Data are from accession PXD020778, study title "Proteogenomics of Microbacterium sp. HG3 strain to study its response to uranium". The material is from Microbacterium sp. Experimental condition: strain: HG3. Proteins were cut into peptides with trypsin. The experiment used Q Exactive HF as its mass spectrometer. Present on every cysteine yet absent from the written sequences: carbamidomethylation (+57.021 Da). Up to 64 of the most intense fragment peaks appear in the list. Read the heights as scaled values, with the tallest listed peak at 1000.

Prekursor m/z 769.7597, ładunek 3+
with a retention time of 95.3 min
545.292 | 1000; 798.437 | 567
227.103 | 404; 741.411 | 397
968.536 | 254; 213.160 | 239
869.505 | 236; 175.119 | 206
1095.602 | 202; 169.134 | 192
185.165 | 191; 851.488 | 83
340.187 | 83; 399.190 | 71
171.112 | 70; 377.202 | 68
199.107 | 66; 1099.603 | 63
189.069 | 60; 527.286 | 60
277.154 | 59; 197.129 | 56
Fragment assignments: {"y5": 545.292, "y8": 798.437, "PE internal": 227.103, "y7": 741.411, "y10": 968.536, "b2": 213.160, "b10": 869.505, "b12": 1095.602, "PV-CO internal": 169.134, "a2": 185.165, "b10-H2O": 851.488, "PEI internal": 340.187, "PATE internal": 399.190, "GL internal": 171.112, "y3": 377.202, "PE-CO internal": 199.107, "MG internal": 189.069, "y5-H2O": 527.286, "PV internal": 197.129}
Rank 1: IVVGTSAGLAPEIMGLGPVPATEK
Conf.: fairly high, 90%
Calculated monoisotopic mass: 2306.2556 Da
Order taken from the database: I1-V2, V3-A10, P11-E12, I13-M14, G15-L16, P18-V19, P20-A21, T22-K24